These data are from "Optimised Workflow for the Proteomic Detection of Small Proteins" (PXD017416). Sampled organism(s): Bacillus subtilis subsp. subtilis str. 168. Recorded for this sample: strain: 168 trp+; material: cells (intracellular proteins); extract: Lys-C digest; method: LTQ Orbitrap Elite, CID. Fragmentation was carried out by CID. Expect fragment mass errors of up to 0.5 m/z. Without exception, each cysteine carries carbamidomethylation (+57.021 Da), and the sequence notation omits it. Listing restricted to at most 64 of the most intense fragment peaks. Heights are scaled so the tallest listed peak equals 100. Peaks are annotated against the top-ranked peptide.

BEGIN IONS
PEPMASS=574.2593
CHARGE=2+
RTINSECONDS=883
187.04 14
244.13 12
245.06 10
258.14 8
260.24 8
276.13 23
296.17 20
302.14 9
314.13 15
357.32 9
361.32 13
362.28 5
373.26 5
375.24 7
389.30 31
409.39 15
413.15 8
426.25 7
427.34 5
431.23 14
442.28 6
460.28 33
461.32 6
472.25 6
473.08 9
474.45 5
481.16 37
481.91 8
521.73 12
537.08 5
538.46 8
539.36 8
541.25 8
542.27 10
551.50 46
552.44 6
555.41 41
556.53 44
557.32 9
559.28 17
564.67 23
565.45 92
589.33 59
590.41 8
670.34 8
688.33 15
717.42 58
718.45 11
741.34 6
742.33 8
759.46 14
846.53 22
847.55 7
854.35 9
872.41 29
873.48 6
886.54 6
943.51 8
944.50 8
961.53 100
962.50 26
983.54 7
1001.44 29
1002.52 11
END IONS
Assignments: 961.53 is y8; 565.45 is prec-H2O²⁺; 589.33 is y5; 717.42 is y6; 481.16 is y8²⁺; 460.28 is y4; 389.30 is y3; 1001.44 is b9; 872.41 is b8; 962.50 is y8 M+1; 276.13 is y2; 846.53 is y7; 559.28 is b5; 688.33 is b6; 187.04 is b2; 759.46 is b7; 431.23 is b4; 1002.52 is b9 M+1; 718.45 is y6 M+1; 542.27 is b5-NH3; 302.14 is b3; 854.35 is b8-H2O; 258.14 is y2-H2O; 590.41 is y5 M+1; 413.15 is b4-H2O; 742.33 is b7-NH3; 541.25 is b5-H2O; 944.50 is y8-NH3; 943.51 is y8-H2O; 670.34 is b6-H2O; 847.55 is y7 M+1; 983.54 is b9-H2O; 442.28 is y4-H2O; 741.34 is b7-H2O; 873.48 is b8 M+1; 461.32 is y4 M+1
Peptide call: GEDEQEALEK
Confidence: very high, 99%
Alternative assignments: none
Mods: none; Calculated mass: 1146.5041 Da; Share of listed intensity explained: 67%; Backbone bonds with an ion: 8 of 9; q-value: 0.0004; Source protein: HPr-like protein Crh (crh, O06976); Location: 67-76; Peptide ends: one end was not made by the enzyme; Order not fixed by the main ion series: G1-E2